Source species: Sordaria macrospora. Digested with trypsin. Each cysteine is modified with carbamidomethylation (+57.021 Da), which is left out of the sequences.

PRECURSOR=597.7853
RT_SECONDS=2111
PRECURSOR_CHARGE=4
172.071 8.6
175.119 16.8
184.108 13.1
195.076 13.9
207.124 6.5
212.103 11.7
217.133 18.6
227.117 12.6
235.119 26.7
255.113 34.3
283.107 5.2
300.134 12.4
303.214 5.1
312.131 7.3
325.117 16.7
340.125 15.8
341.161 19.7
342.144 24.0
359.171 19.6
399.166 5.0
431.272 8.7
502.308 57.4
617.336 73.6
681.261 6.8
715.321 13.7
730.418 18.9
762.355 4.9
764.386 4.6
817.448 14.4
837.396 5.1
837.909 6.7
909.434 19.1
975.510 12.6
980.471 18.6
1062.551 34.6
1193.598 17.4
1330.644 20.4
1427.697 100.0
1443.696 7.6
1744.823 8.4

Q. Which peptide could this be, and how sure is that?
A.
1. NPFGGGNAM[Oxidation]VPHMSGTSLDAQKR 0.90
2. NPFGGGNAMVPHM[Oxidation]SGTSLDAQKR 0.10
Positional isomers that this scan does not fully resolve.

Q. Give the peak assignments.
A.
y13	1427.70
y5	617.34
y4	502.31
y10	1062.55
internal PH	235.12
b3-NH3	342.14
y12	1330.64
b3-H2O	341.16
b3	359.17
y6	730.42
y11	1193.60
y1	175.12
y7	817.45
b2-NH3	195.08
b8	715.32
a2	184.11
y9	975.51
b2	212.10
y3	431.27
internal GN	172.07
y16	1744.82
internal PH-CO	207.12
y2	303.21
y15++	837.40
b4-NH3	399.17